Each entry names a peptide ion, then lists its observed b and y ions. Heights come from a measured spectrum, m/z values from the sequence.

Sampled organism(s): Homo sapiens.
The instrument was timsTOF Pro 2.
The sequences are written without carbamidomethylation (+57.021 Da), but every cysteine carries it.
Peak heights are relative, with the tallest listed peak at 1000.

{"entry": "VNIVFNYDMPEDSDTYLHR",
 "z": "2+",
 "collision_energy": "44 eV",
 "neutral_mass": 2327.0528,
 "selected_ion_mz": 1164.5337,
 "Mz": [1232.554, 965.473, 891.432, 804.400, 588.325, 573.340, 426.271],
 "abundance": [626, 626, 771, 120, 639, 422, 1000],
 "annotation": ["y10", "b8", "y7", "y6", "y4", "b5", "b4"]}

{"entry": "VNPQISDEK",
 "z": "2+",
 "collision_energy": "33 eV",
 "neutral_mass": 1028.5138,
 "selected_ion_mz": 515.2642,
 "Mz": [930.453, 816.410, 719.357, 591.298, 478.214, 276.155],
 "abundance": [868, 639, 843, 289, 675, 1000],
 "annotation": ["y8", "y7", "y6", "y5", "y4", "y2"]}

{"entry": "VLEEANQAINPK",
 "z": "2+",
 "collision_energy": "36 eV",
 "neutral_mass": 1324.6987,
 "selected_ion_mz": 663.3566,
 "Mz": [1226.638, 1113.553, 984.511, 968.505, 855.468, 855.421, 784.431, 784.384, 670.388, 656.325, 542.330, 542.282, 471.293, 471.245, 358.208, 342.202, 244.166, 213.160],
 "abundance": [54, 703, 592, 243, 799, 222, 1000, 105, 697, 156, 363, 228, 270, 303, 832, 222, 432, 390],
 "annotation": ["y11", "y10", "y9", "b9", "y8", "b8", "y7", "b7", "y6", "b6", "y5", "b5", "y4", "b4", "y3", "b3", "y2", "b2"]}

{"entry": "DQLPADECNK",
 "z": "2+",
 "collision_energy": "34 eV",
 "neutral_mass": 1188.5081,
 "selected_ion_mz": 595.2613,
 "Mz": [946.430, 833.346, 736.293, 665.256, 640.294, 550.229, 421.186, 357.177, 244.093],
 "abundance": [84, 1000, 99, 168, 129, 153, 243, 39, 491],
 "annotation": ["y8", "y7", "y6", "y5", "b6", "y4", "y3", "b3", "b2"]}

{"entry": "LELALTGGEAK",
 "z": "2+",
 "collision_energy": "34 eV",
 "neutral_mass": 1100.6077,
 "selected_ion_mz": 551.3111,
 "Mz": [988.531, 955.509, 859.488, 755.430, 746.404, 698.408, 675.367, 562.283, 461.235, 427.255, 404.214, 356.218, 347.193, 243.134],
 "abundance": [289, 513, 256, 77, 494, 83, 244, 378, 289, 147, 539, 199, 372, 1000],
 "annotation": ["y10", "b10", "y9", "b8", "y8", "b7", "y7", "y6", "y5", "b4", "y4", "b3", "y3", "b2"]}

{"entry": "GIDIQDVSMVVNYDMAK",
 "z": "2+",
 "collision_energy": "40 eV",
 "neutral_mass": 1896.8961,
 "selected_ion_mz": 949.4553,
 "Mz": [1499.687, 1371.628, 1271.630, 1256.601, 1157.587, 1157.533, 1070.501, 1058.519, 959.450, 939.460, 840.392, 828.410, 741.378, 741.324, 642.309, 627.281, 527.282, 464.217, 399.224, 349.190, 286.140],
 "abundance": [512, 326, 709, 674, 558, 337, 256, 244, 291, 477, 860, 616, 907, 1000, 430, 756, 663, 837, 116, 105, 582],
 "annotation": ["y13", "y12", "b12", "y11", "b11", "y10", "y9", "b10", "b9", "y8", "y7", "b8", "b7", "y6", "b6", "y5", "b5", "y4", "b4", "y3", "b3"]}

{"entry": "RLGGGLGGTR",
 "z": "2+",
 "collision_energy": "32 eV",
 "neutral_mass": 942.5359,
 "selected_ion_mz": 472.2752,
 "Mz": [787.442, 769.432, 674.358, 668.384, 617.337, 611.362, 560.315, 554.341, 441.257, 390.210, 384.235, 327.214, 270.192],
 "abundance": [1000, 565, 594, 913, 370, 478, 239, 493, 167, 558, 638, 855, 442],
 "annotation": ["y9", "b9", "y8", "b8", "y7", "b7", "y6", "b6", "b5", "y4", "b4", "b3", "b2"]}

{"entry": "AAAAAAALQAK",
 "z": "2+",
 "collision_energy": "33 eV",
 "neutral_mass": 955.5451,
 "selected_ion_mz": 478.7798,
 "Mz": [885.515, 814.478, 743.441, 672.404, 601.367, 530.330, 459.293, 427.230, 356.193, 346.208, 285.156, 218.150, 214.119],
 "abundance": [56, 363, 173, 520, 425, 827, 665, 279, 369, 609, 810, 408, 1000],
 "annotation": ["y10", "y9", "y8", "y7", "y6", "y5", "y4", "b6", "b5", "y3", "b4", "y2", "b3"]}